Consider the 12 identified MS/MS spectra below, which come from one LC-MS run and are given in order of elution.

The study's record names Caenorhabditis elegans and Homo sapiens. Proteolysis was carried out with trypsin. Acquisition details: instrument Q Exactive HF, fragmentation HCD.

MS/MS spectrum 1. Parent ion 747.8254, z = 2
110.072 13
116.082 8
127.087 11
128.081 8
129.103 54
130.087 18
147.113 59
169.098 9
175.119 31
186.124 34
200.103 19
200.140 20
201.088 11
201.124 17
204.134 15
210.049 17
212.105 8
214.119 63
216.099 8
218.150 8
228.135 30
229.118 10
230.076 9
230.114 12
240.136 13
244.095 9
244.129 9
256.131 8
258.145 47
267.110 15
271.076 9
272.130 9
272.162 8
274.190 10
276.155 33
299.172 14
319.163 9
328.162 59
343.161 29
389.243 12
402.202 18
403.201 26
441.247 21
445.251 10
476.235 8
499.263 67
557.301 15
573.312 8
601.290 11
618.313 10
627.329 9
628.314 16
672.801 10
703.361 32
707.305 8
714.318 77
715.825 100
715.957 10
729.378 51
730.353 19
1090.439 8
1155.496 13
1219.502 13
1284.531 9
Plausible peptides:
  RDAAM[Oxidation]EEAEAEEK | 90%
Monoisotopic mass: 1493.6304 Da; Precursor error: +3.9 ppm; Residues whose order the peaks leave open: R1-E9
Assignments:
110.072 13 n/a
116.082 8 n/a
127.087 11 n/a
128.081 8 n/a
129.103 54 y1-H2O
130.087 18 y1-NH3
147.113 59 y1
169.098 9 n/a
175.119 31 n/a
186.124 34 n/a
200.103 19 n/a
200.140 20 n/a
201.088 11 n/a
201.124 17 n/a
204.134 15 n/a
210.049 17 n/a
212.105 8 n/a
214.119 63 n/a
216.099 8 n/a
218.150 8 n/a
228.135 30 n/a
229.118 10 n/a
230.076 9 n/a
230.114 12 n/a
240.136 13 n/a
244.095 9 n/a
244.129 9 n/a
256.131 8 n/a
258.145 47 y2-H2O
267.110 15 n/a
271.076 9 n/a
272.130 9 n/a
272.162 8 n/a
274.190 10 n/a
276.155 33 y2
299.172 14 n/a
319.163 9 n/a
328.162 59 n/a
343.161 29 n/a
389.243 12 n/a
402.202 18 n/a
403.201 26 n/a
441.247 21 n/a
445.251 10 n/a
476.235 8 y4
499.263 67 n/a
557.301 15 n/a
573.312 8 n/a
601.290 11 n/a
618.313 10 n/a
627.329 9 n/a
628.314 16 n/a
672.801 10 n/a
703.361 32 n/a
707.305 8 n/a
714.318 77 n/a
715.825 100 p-CH4SO²⁺
715.957 10 n/a
729.378 51 n/a
730.353 19 n/a
1090.439 8 b10
1155.496 13 b11-CH4SO
1219.502 13 b11
1284.531 9 b12-CH4SO

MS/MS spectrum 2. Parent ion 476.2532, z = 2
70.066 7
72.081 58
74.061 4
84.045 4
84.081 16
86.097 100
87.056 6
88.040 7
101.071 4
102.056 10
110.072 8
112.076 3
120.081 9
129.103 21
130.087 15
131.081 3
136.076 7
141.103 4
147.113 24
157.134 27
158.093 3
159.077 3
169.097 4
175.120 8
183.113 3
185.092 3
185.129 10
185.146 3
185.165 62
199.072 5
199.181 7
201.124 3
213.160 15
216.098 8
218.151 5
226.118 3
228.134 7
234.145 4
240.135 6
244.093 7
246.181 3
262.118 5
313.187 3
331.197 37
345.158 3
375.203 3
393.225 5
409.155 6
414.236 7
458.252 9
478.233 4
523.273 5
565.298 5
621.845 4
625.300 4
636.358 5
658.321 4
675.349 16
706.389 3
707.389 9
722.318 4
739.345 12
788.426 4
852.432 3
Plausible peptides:
  VLNFM[Oxidation]PSK | 99%
Monoisotopic mass: 950.4895 Da; Precursor error: +2.4 ppm; Residues whose order the peaks leave open: none
Assignments:
70.066 7 P immonium
72.081 58 V immonium
74.061 4 n/a
84.045 4 n/a
84.081 16 K-NH3 immonium
86.097 100 L/I immonium
87.056 6 N immonium
88.040 7 n/a
101.071 4 n/a
102.056 10 n/a
110.072 8 n/a
112.076 3 n/a
120.081 9 F immonium
129.103 21 y1-H2O
130.087 15 y1-NH3
131.081 3 n/a
136.076 7 n/a
141.103 4 n/a
147.113 24 y1
157.134 27 n/a
158.093 3 n/a
159.077 3 n/a
169.097 4 n/a
175.120 8 n/a
183.113 3 n/a
185.092 3 int. PS
185.129 10 n/a
185.146 3 n/a
185.165 62 a2
199.072 5 n/a
199.181 7 n/a
201.124 3 n/a
213.160 15 b2
216.098 8 n/a
218.151 5 n/a
226.118 3 n/a
228.134 7 int. LN
234.145 4 y2
240.135 6 n/a
244.093 7 n/a
246.181 3 n/a
262.118 5 int. NF
313.187 3 y3-H2O
331.197 37 y3
345.158 3 n/a
375.203 3 int. LNF
393.225 5 n/a
409.155 6 int. NFM[Oxidation]
414.236 7 y4-CH4SO
458.252 9 n/a
478.233 4 y4
523.273 5 n/a
565.298 5 n/a
621.845 4 n/a
625.300 4 y5
636.358 5 n/a
658.321 4 n/a
675.349 16 y6-CH4SO
706.389 3 n/a
707.389 9 n/a
722.318 4 y6-NH3
739.345 12 y6
788.426 4 y7-CH4SO
852.432 3 y7

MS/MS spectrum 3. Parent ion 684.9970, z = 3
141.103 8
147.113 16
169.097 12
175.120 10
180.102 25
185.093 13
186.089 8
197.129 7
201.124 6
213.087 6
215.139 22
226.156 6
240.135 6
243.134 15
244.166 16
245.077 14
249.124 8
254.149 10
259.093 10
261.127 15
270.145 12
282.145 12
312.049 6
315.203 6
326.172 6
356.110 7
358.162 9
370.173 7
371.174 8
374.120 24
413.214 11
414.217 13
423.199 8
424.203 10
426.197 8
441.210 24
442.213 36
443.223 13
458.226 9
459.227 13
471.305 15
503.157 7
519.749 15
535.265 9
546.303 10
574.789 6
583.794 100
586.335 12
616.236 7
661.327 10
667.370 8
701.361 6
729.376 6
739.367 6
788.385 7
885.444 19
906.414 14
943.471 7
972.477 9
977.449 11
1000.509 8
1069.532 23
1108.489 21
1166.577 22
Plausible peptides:
  IEDEEISAPPSPSDDAPRK | 95%
Monoisotopic mass: 2051.9647 Da; Precursor error: +2.2 ppm; Residues whose order the peaks leave open: I1-E2, I6-A8, A16-R18
Assignments:
141.103 8 n/a
147.113 16 y1
169.097 12 n/a
175.120 10 n/a
180.102 25 n/a
185.093 13 n/a
186.089 8 n/a
197.129 7 n/a
201.124 6 n/a
213.087 6 n/a
215.139 22 a2
226.156 6 n/a
240.135 6 n/a
243.134 15 b2
244.166 16 n/a
245.077 14 n/a
249.124 8 n/a
254.149 10 n/a
259.093 10 n/a
261.127 15 n/a
270.145 12 n/a
282.145 12 int. PPS
312.049 6 n/a
315.203 6 n/a
326.172 6 n/a
356.110 7 int. EDE-H2O
358.162 9 b3
370.173 7 n/a
371.174 8 n/a
374.120 24 int. EDE
413.214 11 n/a
414.217 13 n/a
423.199 8 n/a
424.203 10 n/a
426.197 8 n/a
441.210 24 n/a
442.213 36 n/a
443.223 13 y8²⁺
458.226 9 n/a
459.227 13 n/a
471.305 15 y4
503.157 7 n/a
519.749 15 n/a
535.265 9 y10²⁺
546.303 10 n/a
574.789 6 y11-H2O²⁺
583.794 100 y11²⁺
586.335 12 y5
616.236 7 b5
661.327 10 n/a
667.370 8 n/a
701.361 6 y6
729.376 6 n/a
739.367 6 n/a
788.385 7 y7
885.444 19 y8
906.414 14 n/a
943.471 7 n/a
972.477 9 y9
977.449 11 n/a
1000.509 8 n/a
1069.532 23 y10
1108.489 21 n/a
1166.577 22 y11

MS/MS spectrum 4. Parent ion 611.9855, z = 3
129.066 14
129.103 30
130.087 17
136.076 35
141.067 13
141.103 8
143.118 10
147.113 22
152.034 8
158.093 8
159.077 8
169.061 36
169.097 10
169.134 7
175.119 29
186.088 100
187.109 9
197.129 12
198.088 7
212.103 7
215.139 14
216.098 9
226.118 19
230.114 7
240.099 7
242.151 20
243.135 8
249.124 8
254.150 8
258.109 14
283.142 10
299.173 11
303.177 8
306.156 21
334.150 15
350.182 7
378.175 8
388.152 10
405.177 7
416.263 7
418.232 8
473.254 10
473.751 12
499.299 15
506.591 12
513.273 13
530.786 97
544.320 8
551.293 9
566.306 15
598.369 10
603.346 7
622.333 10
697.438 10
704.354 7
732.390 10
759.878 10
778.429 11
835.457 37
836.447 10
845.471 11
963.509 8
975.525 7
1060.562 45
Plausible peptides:
  GQIQEFAPQGPHQLQR | 99%
Monoisotopic mass: 1832.9282 Da; Precursor error: +3.5 ppm; Residues whose order the peaks leave open: G1-Q2, E5-F6, P11-H12
Assignments:
129.066 14 n/a
129.103 30 n/a
130.087 17 n/a
136.076 35 n/a
141.067 13 n/a
141.103 8 int. AP-CO
143.118 10 n/a
147.113 22 n/a
152.034 8 n/a
158.093 8 a2
159.077 8 n/a
169.061 36 b2-NH3
169.097 10 int. AP
169.134 7 n/a
175.119 29 y1
186.088 100 b2
187.109 9 n/a
197.129 12 n/a
198.088 7 n/a
212.103 7 n/a
215.139 14 n/a
216.098 9 n/a
226.118 19 int. PQ
230.114 7 int. QE-CO
240.099 7 int. QE-H2O
242.151 20 int. QI
243.135 8 n/a
249.124 8 n/a
254.150 8 n/a
258.109 14 int. QE
283.142 10 int. PQG
299.173 11 b3
303.177 8 y2
306.156 21 n/a
334.150 15 n/a
350.182 7 n/a
378.175 8 n/a
388.152 10 n/a
405.177 7 int. QEF
416.263 7 y3
418.232 8 y7²⁺
473.254 10 n/a
473.751 12 y8-NH3²⁺
499.299 15 n/a
506.591 12 n/a
513.273 13 n/a
530.786 97 y9²⁺
544.320 8 y4
551.293 9 n/a
566.306 15 y10²⁺
598.369 10 n/a
603.346 7 n/a
622.333 10 n/a
697.438 10 n/a
704.354 7 y12²⁺
732.390 10 n/a
759.878 10 y13-NH3²⁺
778.429 11 y6
835.457 37 y7
836.447 10 n/a
845.471 11 n/a
963.509 8 y8
975.525 7 n/a
1060.562 45 y9

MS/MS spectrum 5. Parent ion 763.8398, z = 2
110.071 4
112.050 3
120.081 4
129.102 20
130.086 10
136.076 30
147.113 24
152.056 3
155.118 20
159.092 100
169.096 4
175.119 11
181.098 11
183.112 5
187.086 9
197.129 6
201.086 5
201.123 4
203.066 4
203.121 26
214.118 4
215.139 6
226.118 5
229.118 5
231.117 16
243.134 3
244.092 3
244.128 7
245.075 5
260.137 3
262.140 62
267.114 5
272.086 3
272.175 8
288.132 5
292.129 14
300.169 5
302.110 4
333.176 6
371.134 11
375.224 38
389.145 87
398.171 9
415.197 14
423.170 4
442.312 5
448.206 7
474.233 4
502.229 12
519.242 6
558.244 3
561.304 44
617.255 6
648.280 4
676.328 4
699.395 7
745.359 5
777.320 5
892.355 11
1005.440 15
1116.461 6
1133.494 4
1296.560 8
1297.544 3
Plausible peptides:
  VMYQLDEEADADK | 99%
Monoisotopic mass: 1525.6606 Da; Precursor error: +2.9 ppm; Residues whose order the peaks leave open: V1-M2
Assignments:
110.071 4 n/a
112.050 3 n/a
120.081 4 n/a
129.102 20 y1-H2O
130.086 10 y1-NH3
136.076 30 Y immonium
147.113 24 y1
152.056 3 n/a
155.118 20 n/a
159.092 100 n/a
169.096 4 n/a
175.119 11 n/a
181.098 11 n/a
183.112 5 n/a
187.086 9 n/a
197.129 6 n/a
201.086 5 n/a
201.123 4 n/a
203.066 4 n/a
203.121 26 a2
214.118 4 n/a
215.139 6 n/a
226.118 5 n/a
229.118 5 n/a
231.117 16 b2
243.134 3 n/a
244.092 3 n/a
244.128 7 y2-H2O
245.075 5 n/a
260.137 3 n/a
262.140 62 y2
267.114 5 n/a
272.086 3 n/a
272.175 8 n/a
288.132 5 n/a
292.129 14 n/a
300.169 5 n/a
302.110 4 n/a
333.176 6 y3
371.134 11 n/a
375.224 38 n/a
389.145 87 n/a
398.171 9 n/a
415.197 14 n/a
423.170 4 int. MYQ
442.312 5 n/a
448.206 7 y4
474.233 4 n/a
502.229 12 n/a
519.242 6 y5
558.244 3 y10-H2O²⁺
561.304 44 n/a
617.255 6 n/a
648.280 4 y6
676.328 4 n/a
699.395 7 n/a
745.359 5 n/a
777.320 5 y7
892.355 11 y8
1005.440 15 y9
1116.461 6 y10-NH3
1133.494 4 y10
1296.560 8 y11
1297.544 3 n/a

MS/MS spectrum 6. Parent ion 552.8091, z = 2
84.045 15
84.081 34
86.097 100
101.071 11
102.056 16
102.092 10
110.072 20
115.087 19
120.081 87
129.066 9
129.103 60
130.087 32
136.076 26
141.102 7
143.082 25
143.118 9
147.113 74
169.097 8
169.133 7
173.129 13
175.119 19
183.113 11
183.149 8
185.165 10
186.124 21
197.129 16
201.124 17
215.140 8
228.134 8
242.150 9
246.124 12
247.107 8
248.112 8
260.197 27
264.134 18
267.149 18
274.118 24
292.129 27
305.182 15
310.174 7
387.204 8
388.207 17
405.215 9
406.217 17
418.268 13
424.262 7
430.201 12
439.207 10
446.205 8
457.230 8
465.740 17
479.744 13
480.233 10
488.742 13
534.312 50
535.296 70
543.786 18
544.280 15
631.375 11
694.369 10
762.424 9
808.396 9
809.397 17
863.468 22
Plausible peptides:
  AAVTMNVIGTK | 99%
Monoisotopic mass: 1103.6009 Da; Precursor error: +2.5 ppm; Residues whose order the peaks leave open: N6-V7, G9-T10
Assignments:
84.045 15 n/a
84.081 34 K-NH3 immonium
86.097 100 L/I immonium
101.071 11 n/a
102.056 16 n/a
102.092 10 n/a
110.072 20 n/a
115.087 19 a2
120.081 87 n/a
129.066 9 n/a
129.103 60 y1-H2O
130.087 32 y1-NH3
136.076 26 n/a
141.102 7 n/a
143.082 25 b2
143.118 9 n/a
147.113 74 y1
169.097 8 n/a
169.133 7 n/a
173.129 13 n/a
175.119 19 n/a
183.113 11 n/a
183.149 8 n/a
185.165 10 n/a
186.124 21 n/a
197.129 16 n/a
201.124 17 n/a
215.140 8 n/a
228.134 8 n/a
242.150 9 b3
246.124 12 n/a
247.107 8 n/a
248.112 8 n/a
260.197 27 n/a
264.134 18 n/a
267.149 18 n/a
274.118 24 n/a
292.129 27 n/a
305.182 15 y3
310.174 7 n/a
387.204 8 n/a
388.207 17 n/a
405.215 9 n/a
406.217 17 n/a
418.268 13 y4
424.262 7 n/a
430.201 12 n/a
439.207 10 n/a
446.205 8 int. VTMN
457.230 8 n/a
465.740 17 n/a
479.744 13 n/a
480.233 10 n/a
488.742 13 n/a
534.312 50 n/a
535.296 70 n/a
543.786 18 n/a
544.280 15 n/a
631.375 11 y6
694.369 10 n/a
762.424 9 y7
808.396 9 n/a
809.397 17 n/a
863.468 22 y8

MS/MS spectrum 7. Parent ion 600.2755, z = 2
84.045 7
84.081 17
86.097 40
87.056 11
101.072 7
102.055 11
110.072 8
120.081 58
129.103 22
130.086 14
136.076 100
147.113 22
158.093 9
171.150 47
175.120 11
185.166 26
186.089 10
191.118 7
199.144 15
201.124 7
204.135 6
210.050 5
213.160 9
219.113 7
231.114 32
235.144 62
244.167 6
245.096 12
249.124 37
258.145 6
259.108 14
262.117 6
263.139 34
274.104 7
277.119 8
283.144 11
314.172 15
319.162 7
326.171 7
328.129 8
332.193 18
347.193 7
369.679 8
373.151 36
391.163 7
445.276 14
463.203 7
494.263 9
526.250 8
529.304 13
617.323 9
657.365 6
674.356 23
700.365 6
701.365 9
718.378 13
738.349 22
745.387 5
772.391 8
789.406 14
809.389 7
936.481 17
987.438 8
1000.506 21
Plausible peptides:
  EFNAPM[Oxidation]FAEK | 99%
Monoisotopic mass: 1198.5329 Da; Precursor error: +3.0 ppm; Residues whose order the peaks leave open: E1-F2, P5-M6, A8-E9
Assignments:
84.045 7 E-H2O immonium
84.081 17 K-NH3 immonium
86.097 40 n/a
87.056 11 N immonium
101.072 7 n/a
102.055 11 a1
110.072 8 n/a
120.081 58 F immonium
129.103 22 y1-H2O
130.086 14 y1-NH3
136.076 100 n/a
147.113 22 y1
158.093 9 n/a
171.150 47 n/a
175.120 11 n/a
185.166 26 n/a
186.089 10 n/a
191.118 7 n/a
199.144 15 n/a
201.124 7 n/a
204.135 6 n/a
210.050 5 n/a
213.160 9 n/a
219.113 7 n/a
231.114 32 n/a
235.144 62 n/a
244.167 6 n/a
245.096 12 n/a
249.124 37 a2
258.145 6 y2-H2O
259.108 14 b2-H2O
262.117 6 n/a
263.139 34 n/a
274.104 7 n/a
277.119 8 b2
283.144 11 n/a
314.172 15 n/a
319.162 7 n/a
326.171 7 n/a
328.129 8 n/a
332.193 18 n/a
347.193 7 y3
369.679 8 y6²⁺
373.151 36 b3-H2O
391.163 7 b3
445.276 14 n/a
463.203 7 int. APM[Oxidation]F
494.263 9 y4
526.250 8 n/a
529.304 13 n/a
617.323 9 n/a
657.365 6 n/a
674.356 23 y6-CH4SO
700.365 6 n/a
701.365 9 n/a
718.378 13 n/a
738.349 22 y6
745.387 5 y7-CH4SO
772.391 8 n/a
789.406 14 n/a
809.389 7 y7
936.481 17 n/a
987.438 8 n/a
1000.506 21 n/a
Apparently also in the isolation window: VYFATGDIGQK/2 at m/z 599.81, with b2 263.139, y3 332.193, y4 445.276, y6 617.323, y7 718.378, y9 936.481

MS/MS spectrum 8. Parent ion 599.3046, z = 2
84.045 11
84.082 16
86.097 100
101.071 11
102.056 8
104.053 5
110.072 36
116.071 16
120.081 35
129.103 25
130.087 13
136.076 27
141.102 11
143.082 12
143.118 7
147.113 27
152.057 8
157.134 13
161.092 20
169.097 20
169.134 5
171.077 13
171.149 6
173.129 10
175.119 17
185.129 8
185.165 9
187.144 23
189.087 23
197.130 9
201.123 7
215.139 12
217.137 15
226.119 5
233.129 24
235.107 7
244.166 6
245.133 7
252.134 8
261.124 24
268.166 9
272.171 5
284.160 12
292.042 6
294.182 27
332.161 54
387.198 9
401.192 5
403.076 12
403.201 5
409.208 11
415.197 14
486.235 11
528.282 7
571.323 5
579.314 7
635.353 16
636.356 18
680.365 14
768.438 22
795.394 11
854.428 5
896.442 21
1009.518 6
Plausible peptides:
  STLTDTGIDFK | 99%
Monoisotopic mass: 1196.5925 Da; Precursor error: +1.8 ppm; Residues whose order the peaks leave open: S1-T2, G7-I8
Assignments:
84.045 11 n/a
84.082 16 K-NH3 immonium
86.097 100 L/I immonium
101.071 11 n/a
102.056 8 n/a
104.053 5 n/a
110.072 36 n/a
116.071 16 n/a
120.081 35 F immonium
129.103 25 y1-H2O
130.087 13 y1-NH3
136.076 27 n/a
141.102 11 n/a
143.082 12 n/a
143.118 7 n/a
147.113 27 y1
152.057 8 n/a
157.134 13 n/a
161.092 20 a2
169.097 20 n/a
169.134 5 n/a
171.077 13 b2-H2O
171.149 6 n/a
173.129 10 n/a
175.119 17 n/a
185.129 8 n/a
185.165 9 n/a
187.144 23 n/a
189.087 23 b2
197.130 9 n/a
201.123 7 n/a
215.139 12 n/a
217.137 15 n/a
226.119 5 n/a
233.129 24 n/a
235.107 7 n/a
244.166 6 n/a
245.133 7 n/a
252.134 8 n/a
261.124 24 n/a
268.166 9 n/a
272.171 5 n/a
284.160 12 b3-H2O
292.042 6 n/a
294.182 27 y2
332.161 54 n/a
387.198 9 n/a
401.192 5 n/a
403.076 12 n/a
403.201 5 n/a
409.208 11 y3
415.197 14 n/a
486.235 11 n/a
528.282 7 n/a
571.323 5 n/a
579.314 7 y5
635.353 16 n/a
636.356 18 n/a
680.365 14 y6
768.438 22 n/a
795.394 11 y7
854.428 5 n/a
896.442 21 y8
1009.518 6 y9

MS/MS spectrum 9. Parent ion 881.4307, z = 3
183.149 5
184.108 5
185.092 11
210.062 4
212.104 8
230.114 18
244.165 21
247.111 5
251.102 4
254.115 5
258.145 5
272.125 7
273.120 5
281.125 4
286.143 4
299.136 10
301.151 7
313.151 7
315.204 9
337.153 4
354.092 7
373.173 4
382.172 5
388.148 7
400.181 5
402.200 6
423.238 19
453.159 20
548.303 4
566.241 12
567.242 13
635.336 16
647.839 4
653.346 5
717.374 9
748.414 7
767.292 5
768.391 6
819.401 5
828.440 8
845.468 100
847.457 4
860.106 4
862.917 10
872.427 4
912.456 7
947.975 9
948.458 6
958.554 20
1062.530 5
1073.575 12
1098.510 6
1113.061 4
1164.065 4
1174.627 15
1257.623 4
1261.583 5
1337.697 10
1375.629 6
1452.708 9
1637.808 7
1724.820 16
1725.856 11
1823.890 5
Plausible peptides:
  GATSTTTQAVSGQDYTDIPLSNMRK | 99%
Monoisotopic mass: 2641.2654 Da; Precursor error: +1.9 ppm; Residues whose order the peaks leave open: G1-A2, S4-T5, T7-Q8, G12-Q13, N22-K25
Assignments:
183.149 5 n/a
184.108 5 n/a
185.092 11 n/a
210.062 4 n/a
212.104 8 b3-H2O
230.114 18 b3
244.165 21 n/a
247.111 5 n/a
251.102 4 n/a
254.115 5 n/a
258.145 5 int. AVS
272.125 7 n/a
273.120 5 int. SGQ
281.125 4 n/a
286.143 4 n/a
299.136 10 b4-H2O
301.151 7 int. TQA
313.151 7 n/a
315.204 9 n/a
337.153 4 n/a
354.092 7 n/a
373.173 4 n/a
382.172 5 n/a
388.148 7 int. SGQD
400.181 5 b5-H2O
402.200 6 int. TTQA
423.238 19 y7²⁺
453.159 20 n/a
548.303 4 y4
566.241 12 n/a
567.242 13 n/a
635.336 16 y5
647.839 4 n/a
653.346 5 n/a
717.374 9 n/a
748.414 7 y6
767.292 5 n/a
768.391 6 n/a
819.401 5 y14²⁺
828.440 8 y7-NH3
845.468 100 y7
847.457 4 n/a
860.106 4 n/a
862.917 10 y15²⁺
872.427 4 n/a
912.456 7 y16²⁺
947.975 9 y17²⁺
948.458 6 n/a
958.554 20 y8
1062.530 5 y19²⁺
1073.575 12 y9
1098.510 6 n/a
1113.061 4 y20²⁺
1164.065 4 n/a
1174.627 15 y10
1257.623 4 y23²⁺
1261.583 5 n/a
1337.697 10 y11
1375.629 6 n/a
1452.708 9 y12
1637.808 7 y14
1724.820 16 y15
1725.856 11 n/a
1823.890 5 y16

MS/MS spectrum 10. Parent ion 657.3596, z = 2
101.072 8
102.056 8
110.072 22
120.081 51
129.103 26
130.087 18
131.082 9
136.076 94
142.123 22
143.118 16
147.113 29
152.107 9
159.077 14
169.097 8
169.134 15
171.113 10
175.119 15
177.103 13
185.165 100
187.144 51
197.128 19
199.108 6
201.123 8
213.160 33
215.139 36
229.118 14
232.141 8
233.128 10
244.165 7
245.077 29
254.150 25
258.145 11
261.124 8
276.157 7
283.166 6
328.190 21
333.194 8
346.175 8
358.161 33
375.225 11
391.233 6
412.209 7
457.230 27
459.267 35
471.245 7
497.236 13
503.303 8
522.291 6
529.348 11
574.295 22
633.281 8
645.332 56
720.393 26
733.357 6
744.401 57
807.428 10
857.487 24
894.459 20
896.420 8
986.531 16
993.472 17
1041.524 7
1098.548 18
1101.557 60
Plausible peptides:
  VIDELVADNIGR | 99%
Monoisotopic mass: 1312.6987 Da; Precursor error: +4.5 ppm; Residues whose order the peaks leave open: V1-I2, N9-I10
Assignments:
101.072 8 n/a
102.056 8 E immonium
110.072 22 n/a
120.081 51 n/a
129.103 26 n/a
130.087 18 n/a
131.082 9 n/a
136.076 94 n/a
142.123 22 n/a
143.118 16 n/a
147.113 29 n/a
152.107 9 n/a
159.077 14 n/a
169.097 8 n/a
169.134 15 n/a
171.113 10 n/a
175.119 15 y1
177.103 13 n/a
185.165 100 a2
187.144 51 n/a
197.128 19 n/a
199.108 6 n/a
201.123 8 n/a
213.160 33 b2
215.139 36 n/a
229.118 14 n/a
232.141 8 y2
233.128 10 n/a
244.165 7 n/a
245.077 29 n/a
254.150 25 n/a
258.145 11 n/a
261.124 8 n/a
276.157 7 n/a
283.166 6 n/a
328.190 21 b3
333.194 8 n/a
346.175 8 n/a
358.161 33 int. IDE
375.225 11 n/a
391.233 6 n/a
412.209 7 n/a
457.230 27 b4
459.267 35 y4
471.245 7 int. IDEL
497.236 13 n/a
503.303 8 n/a
522.291 6 n/a
529.348 11 n/a
574.295 22 y5
633.281 8 n/a
645.332 56 y6
720.393 26 n/a
733.357 6 n/a
744.401 57 y7
807.428 10 n/a
857.487 24 y8
894.459 20 n/a
896.420 8 n/a
986.531 16 y9
993.472 17 n/a
1041.524 7 n/a
1098.548 18 n/a
1101.557 60 y10

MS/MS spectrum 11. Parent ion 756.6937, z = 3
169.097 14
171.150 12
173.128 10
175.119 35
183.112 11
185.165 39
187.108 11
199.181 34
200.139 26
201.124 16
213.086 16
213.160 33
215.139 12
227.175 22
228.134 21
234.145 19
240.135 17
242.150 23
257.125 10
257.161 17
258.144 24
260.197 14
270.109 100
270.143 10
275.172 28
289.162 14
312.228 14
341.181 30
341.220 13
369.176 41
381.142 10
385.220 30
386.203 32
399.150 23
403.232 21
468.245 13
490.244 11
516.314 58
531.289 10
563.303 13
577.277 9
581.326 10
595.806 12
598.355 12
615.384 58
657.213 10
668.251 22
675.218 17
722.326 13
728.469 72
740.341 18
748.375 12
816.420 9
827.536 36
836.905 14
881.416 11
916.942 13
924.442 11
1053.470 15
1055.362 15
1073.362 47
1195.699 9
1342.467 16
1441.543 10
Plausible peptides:
  GDGDQSDPDGEPGDVVIVIQQK | 90%
Monoisotopic mass: 2267.0553 Da; Precursor error: +1.7 ppm; Residues whose order the peaks leave open: G1-D7, P8-E11, P12-D14, Q21-K22
Assignments:
169.097 14 n/a
171.150 12 n/a
173.128 10 n/a
175.119 35 n/a
183.112 11 n/a
185.165 39 n/a
187.108 11 n/a
199.181 34 n/a
200.139 26 n/a
201.124 16 n/a
213.086 16 n/a
213.160 33 n/a
215.139 12 n/a
227.175 22 n/a
228.134 21 n/a
234.145 19 n/a
240.135 17 n/a
242.150 23 n/a
257.125 10 n/a
257.161 17 y2-H2O
258.144 24 y2-NH3
260.197 14 n/a
270.109 100 int. PDG
270.143 10 n/a
275.172 28 y2
289.162 14 n/a
312.228 14 int. VVI
341.181 30 n/a
341.220 13 int. VIQ
369.176 41 int. PGDV
381.142 10 n/a
385.220 30 y3-H2O
386.203 32 y3-NH3
399.150 23 int. PDGE
403.232 21 y3
468.245 13 int. PGDVV
490.244 11 n/a
516.314 58 y4
531.289 10 n/a
563.303 13 n/a
577.277 9 n/a
581.326 10 int. PGDVVI
595.806 12 n/a
598.355 12 y11²⁺
615.384 58 y5
657.213 10 b7-H2O
668.251 22 n/a
675.218 17 b7
722.326 13 n/a
728.469 72 y6
740.341 18 n/a
748.375 12 n/a
816.420 9 n/a
827.536 36 y7
836.905 14 n/a
881.416 11 n/a
916.942 13 n/a
924.442 11 n/a
1053.470 15 n/a
1055.362 15 b11-H2O
1073.362 47 b11
1195.699 9 y11
1342.467 16 b14
1441.543 10 b15

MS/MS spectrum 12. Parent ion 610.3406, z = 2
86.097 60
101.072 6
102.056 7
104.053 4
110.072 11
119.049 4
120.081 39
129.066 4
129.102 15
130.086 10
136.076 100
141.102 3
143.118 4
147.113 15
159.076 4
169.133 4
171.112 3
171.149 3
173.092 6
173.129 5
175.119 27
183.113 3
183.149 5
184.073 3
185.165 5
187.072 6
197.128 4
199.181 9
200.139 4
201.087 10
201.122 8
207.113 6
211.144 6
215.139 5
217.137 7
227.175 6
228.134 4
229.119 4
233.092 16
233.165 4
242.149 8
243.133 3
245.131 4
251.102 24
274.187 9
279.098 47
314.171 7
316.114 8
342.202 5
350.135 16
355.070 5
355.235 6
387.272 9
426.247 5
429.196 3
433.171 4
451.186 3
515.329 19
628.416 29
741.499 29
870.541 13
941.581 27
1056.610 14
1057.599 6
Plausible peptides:
  YDAELLQLVR | 99%
Monoisotopic mass: 1218.6608 Da; Precursor error: +4.8 ppm; Residues whose order the peaks leave open: none
Assignments:
86.097 60 L/I immonium
101.072 6 Q immonium
102.056 7 E immonium
104.053 4 n/a
110.072 11 n/a
119.049 4 n/a
120.081 39 n/a
129.066 4 n/a
129.102 15 n/a
130.086 10 n/a
136.076 100 Y immonium
141.102 3 n/a
143.118 4 n/a
147.113 15 n/a
159.076 4 int. DA-CO
169.133 4 n/a
171.112 3 n/a
171.149 3 n/a
173.092 6 int. AE-CO
173.129 5 n/a
175.119 27 y1
183.113 3 n/a
183.149 5 n/a
184.073 3 n/a
185.165 5 n/a
187.072 6 int. DA
197.128 4 n/a
199.181 9 int. LL-CO
200.139 4 n/a
201.087 10 int. AE
201.122 8 n/a
207.113 6 n/a
211.144 6 n/a
215.139 5 int. EL-CO
217.137 7 n/a
227.175 6 int. LL
228.134 4 n/a
229.119 4 n/a
233.092 16 n/a
233.165 4 n/a
242.149 8 int. LQ
243.133 3 int. EL
245.131 4 n/a
251.102 24 a2
274.187 9 y2
279.098 47 b2
314.171 7 int. AEL
316.114 8 int. DAE
342.202 5 n/a
350.135 16 b3
355.070 5 n/a
355.235 6 int. LLQ
387.272 9 y3
426.247 5 n/a
429.196 3 int. DAEL
433.171 4 n/a
451.186 3 n/a
515.329 19 y4
628.416 29 y5
741.499 29 y6
870.541 13 y7
941.581 27 y8
1056.610 14 y9
1057.599 6 n/a